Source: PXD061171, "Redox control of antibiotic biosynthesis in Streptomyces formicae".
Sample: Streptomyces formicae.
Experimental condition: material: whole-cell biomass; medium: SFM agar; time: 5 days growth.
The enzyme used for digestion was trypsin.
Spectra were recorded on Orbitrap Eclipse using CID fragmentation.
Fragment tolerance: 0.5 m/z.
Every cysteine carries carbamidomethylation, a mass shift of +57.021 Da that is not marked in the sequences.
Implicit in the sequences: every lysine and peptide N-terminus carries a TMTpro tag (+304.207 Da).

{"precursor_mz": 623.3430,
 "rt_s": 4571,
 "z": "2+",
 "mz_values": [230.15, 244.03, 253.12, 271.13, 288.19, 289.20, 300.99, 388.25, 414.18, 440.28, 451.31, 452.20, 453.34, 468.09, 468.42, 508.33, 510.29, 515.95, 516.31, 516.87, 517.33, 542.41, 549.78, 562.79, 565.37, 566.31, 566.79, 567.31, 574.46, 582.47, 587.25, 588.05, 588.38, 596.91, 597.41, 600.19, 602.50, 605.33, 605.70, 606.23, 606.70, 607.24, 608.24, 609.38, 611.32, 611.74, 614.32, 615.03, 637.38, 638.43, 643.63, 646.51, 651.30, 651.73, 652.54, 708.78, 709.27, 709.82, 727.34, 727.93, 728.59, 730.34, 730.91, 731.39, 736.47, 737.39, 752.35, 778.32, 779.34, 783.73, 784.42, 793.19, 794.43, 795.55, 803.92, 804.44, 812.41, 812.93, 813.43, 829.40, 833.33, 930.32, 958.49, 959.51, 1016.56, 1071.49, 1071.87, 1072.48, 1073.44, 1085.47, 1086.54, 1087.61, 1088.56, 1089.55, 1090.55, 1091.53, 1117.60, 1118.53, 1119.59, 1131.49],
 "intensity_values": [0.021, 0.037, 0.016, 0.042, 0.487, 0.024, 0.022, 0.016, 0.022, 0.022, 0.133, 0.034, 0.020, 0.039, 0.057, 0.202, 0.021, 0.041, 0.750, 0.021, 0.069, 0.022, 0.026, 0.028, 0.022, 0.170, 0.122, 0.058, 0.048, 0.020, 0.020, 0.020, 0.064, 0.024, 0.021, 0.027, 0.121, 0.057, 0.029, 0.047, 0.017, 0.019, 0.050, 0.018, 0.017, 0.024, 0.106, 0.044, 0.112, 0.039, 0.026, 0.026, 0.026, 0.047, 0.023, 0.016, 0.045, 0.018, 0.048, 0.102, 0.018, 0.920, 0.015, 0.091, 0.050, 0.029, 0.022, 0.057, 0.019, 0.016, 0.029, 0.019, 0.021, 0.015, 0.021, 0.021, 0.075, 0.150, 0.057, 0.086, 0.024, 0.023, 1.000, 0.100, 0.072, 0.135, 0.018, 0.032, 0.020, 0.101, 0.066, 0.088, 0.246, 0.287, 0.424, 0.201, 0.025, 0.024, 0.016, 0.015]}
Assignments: 271.13 y_2-17, 288.19 y_2, 440.28 a_1, 516.31 y_4, 587.25 a_2, 597.41 b_2-18, 730.34 b_3, 778.32 y_6, 779.34 y_6 M+1, 829.40 b_4, 958.49 b_5, 959.51 b_5 M+1, 1071.49 b_6
Plausible peptides:
- YFDVELR: 0.98
PTMs: only the fixed ones | Matched intensity: 43% | Measured neutral mass: 1244.671 Da